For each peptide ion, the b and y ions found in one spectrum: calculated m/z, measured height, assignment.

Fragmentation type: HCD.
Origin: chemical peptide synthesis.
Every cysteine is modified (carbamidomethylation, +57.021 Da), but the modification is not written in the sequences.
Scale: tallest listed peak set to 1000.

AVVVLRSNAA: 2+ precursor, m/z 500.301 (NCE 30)
928.557 [10] [y9]
910.547 [20] [b9]
839.510 [80] [b8]
829.489 [1000] [y8]
730.421 [800] [y7]
725.467 [10] [b7]
638.435 [40] [b6]
631.352 [670] [y6]
518.268 [140] [y5]
455.777 [10] [b9²⁺]
415.248 [30] [y8²⁺]
369.250 [60] [b4]
365.714 [10] [y7²⁺]
270.181 [320] [b3]
171.113 [610] [b2]
161.092 [70] [y2]

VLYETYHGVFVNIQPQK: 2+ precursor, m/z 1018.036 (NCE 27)
1663.848 [280] [b14]
1535.789 [110] [b13]
1530.806 [20] [y13]
1429.759 [50] [y12]
1422.705 [60] [b12]
1308.662 [130] [b11]
1266.695 [270] [y11]
1209.594 [70] [b10]
1129.636 [350] [y10]
1072.615 [70] [y9]
1062.526 [200] [b9]
973.547 [200] [y8]
963.457 [90] [b8]
911.960 [230] [y15²⁺]
906.436 [230] [b7]
832.428 [10] [b14²⁺]
830.428 [80] [y14²⁺]
826.478 [50] [y7]
769.377 [60] [b6]
768.398 [20] [b13²⁺]
765.907 [100] [y13²⁺]
727.410 [170] [y6]
715.383 [40] [y12²⁺]
711.856 [40] [b12²⁺]
633.851 [40] [y11²⁺]
613.367 [50] [y5]
606.313 [50] [b5]
505.266 [40] [b4]
500.283 [110] [y4]
376.223 [20] [b3]
372.224 [1000] [y3]
275.171 [20] [y2]
213.160 [50] [b2]
147.113 [10] [y1]

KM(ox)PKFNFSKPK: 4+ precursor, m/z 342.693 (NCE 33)
867.472 [17] [y7]
720.404 [50] [y6]
606.361 [117] [y5]
546.814 [17] [y9²⁺]
498.287 [33] [y8²⁺]
459.293 [183] [y4]
434.240 [17] [y7²⁺]
372.261 [117] [y3]
364.878 [33] [y9³⁺]
324.681 [17] [b5²⁺]
303.684 [33] [y5²⁺]
276.138 [67] [b2]
244.166 [1000] [y2]
147.113 [300] [y1]
122.586 [50] [y2²⁺]

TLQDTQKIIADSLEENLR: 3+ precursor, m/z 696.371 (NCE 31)
1400.774 [30] [y12]
1314.690 [30] [b12]
1272.679 [160] [y11]
1227.658 [30] [b11]
1159.595 [450] [y10]
1046.511 [970] [y9]
1041.594 [100] [b9]
975.474 [610] [y8]
936.987 [400] [y16²⁺]
872.957 [150] [y15²⁺]
860.447 [570] [y7]
843.433 [20] [b15²⁺]
815.426 [330] [b7]
773.415 [360] [y6]
714.391 [120] [b13²⁺]
700.891 [70] [y12²⁺]
687.331 [140] [b6]
660.331 [1000] [y5]
657.849 [30] [b12²⁺]
614.333 [30] [b11²⁺]
559.272 [50] [b5]
531.289 [420] [y4]
521.301 [60] [b9²⁺]
464.759 [100] [b8²⁺]
458.225 [60] [b4]
430.727 [20] [y7²⁺]
408.217 [90] [b7²⁺]
402.246 [190] [y3]
387.211 [20] [y6²⁺]
343.198 [80] [b3]
288.203 [60] [y2]
215.139 [450] [b2]
175.119 [120] [y1]
144.605 [20] [y2²⁺]

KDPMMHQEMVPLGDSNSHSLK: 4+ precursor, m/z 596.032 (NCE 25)
1227.532 [62] [b10]
1154.580 [125] [y11]
944.443 [375] [y9]
887.422 [62] [y8]
805.362 [125] [b14²⁺]
772.395 [125] [y7]
751.675 [188] [y20³⁺]
740.322 [125] [b6]
719.338 [125] [b12²⁺]
713.332 [562] [y19³⁺]
685.363 [125] [y6]
662.796 [62] [b11²⁺]
614.270 [1000] [b10²⁺]
577.794 [812] [y11²⁺]
571.320 [62] [y5]
564.735 [250] [b9²⁺]
499.215 [62] [b8²⁺]
472.725 [125] [y9²⁺]
434.694 [62] [b7²⁺]
386.701 [188] [y7²⁺]
244.129 [125] [b2]
147.113 [62] [y1]

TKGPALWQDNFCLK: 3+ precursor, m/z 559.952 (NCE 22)
1110.504 [75] [y8]
924.424 [597] [y7]
882.483 [45] [b8]
796.366 [970] [y6]
788.901 [30] [y13²⁺]
766.372 [90] [b13²⁺]
754.425 [313] [b7]
724.853 [299] [y12²⁺]
709.830 [15] [b12²⁺]
696.342 [60] [y11²⁺]
681.339 [254] [y5]
629.814 [30] [b11²⁺]
612.298 [75] [y9²⁺]
568.345 [1000] [b6]
567.296 [179] [y4]
555.755 [672] [y8²⁺]
499.259 [149] [b9²⁺]
462.716 [299] [y7²⁺]
455.261 [164] [b5]
441.745 [403] [b8²⁺]
420.228 [119] [y3]
398.687 [60] [y6²⁺]
377.716 [463] [b7²⁺]
341.173 [15] [y5²⁺]
284.676 [60] [b6²⁺]
260.197 [60] [y2]
230.150 [224] [b2]
147.113 [119] [y1]

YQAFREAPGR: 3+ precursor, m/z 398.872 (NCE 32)
529.273 [160] [y5]
516.273 [610] [y9²⁺]
452.243 [1000] [y8²⁺]
416.725 [110] [y7²⁺]
400.230 [160] [y4]
343.191 [40] [y6²⁺]
329.193 [190] [y3]
292.129 [50] [b2]
232.140 [30] [y2]
175.119 [170] [y1]
165.100 [20] [y3²⁺]